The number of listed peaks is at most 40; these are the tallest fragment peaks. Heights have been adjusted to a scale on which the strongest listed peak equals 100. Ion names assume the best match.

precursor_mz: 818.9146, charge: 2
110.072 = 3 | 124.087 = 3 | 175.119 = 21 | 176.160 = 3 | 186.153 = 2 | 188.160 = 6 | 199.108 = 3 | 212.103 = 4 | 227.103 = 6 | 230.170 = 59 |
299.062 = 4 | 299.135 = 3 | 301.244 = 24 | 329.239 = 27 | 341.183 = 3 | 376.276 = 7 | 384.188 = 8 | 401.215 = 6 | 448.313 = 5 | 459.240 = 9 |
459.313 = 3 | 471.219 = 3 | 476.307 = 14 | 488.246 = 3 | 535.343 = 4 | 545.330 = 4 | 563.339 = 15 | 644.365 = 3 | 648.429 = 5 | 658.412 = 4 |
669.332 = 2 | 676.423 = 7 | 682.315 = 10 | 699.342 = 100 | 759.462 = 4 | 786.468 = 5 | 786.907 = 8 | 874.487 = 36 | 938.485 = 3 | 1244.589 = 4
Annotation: 175.119 y1, 199.108 internal PE-CO, 212.103 internal PN, 227.103 internal PE, 230.170 tag ion, 299.135 internal PNS, 301.244 a1, 329.239 b1, 384.188 y3-NH3, 401.215 y3, 448.313 a2, 471.219 y4-NH3, 476.307 b2, 488.246 y4, 535.343 a3, 545.330 b3-H2O, 563.339 b3, 648.429 a4, 658.412 b4-H2O, 676.423 b4, 682.315 y6-NH3, 699.342 y6, 759.462 b5-CH4SO, 874.487 b6-CH4SO, 938.485 b6, 1244.589 y11-CH4SO
Shortlist:
  [TMT6plex]-VFSLM[Oxidation]DPNSPER (99%)
Matched intensity: 87%; Bond coverage: 8 of 11; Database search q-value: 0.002; Protein: Golgi to ER traffic protein 4 homolog (Get4, Q9D1H7); Species: Mus musculus; Precursor neutral mass: 1635.815 Da; Order taken from the database: M5-D6, P7-N8, P10-E11

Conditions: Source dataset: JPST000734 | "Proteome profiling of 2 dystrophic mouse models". organism=Mus musculus. Experimental condition: strain: C57BL/6 background; material: tibialis anterior muscle; health: mixed: healthy and Duchenne muscular dystrophy models; time: 80 weeks of age; multiplexed genotypes: wild type, mdx, mdx52 (3 mice each); fraction: IEF fraction 35. The protein sample was treated with trypsin for digestion. Which instrument and fragmentation? Q Exactive and HCD.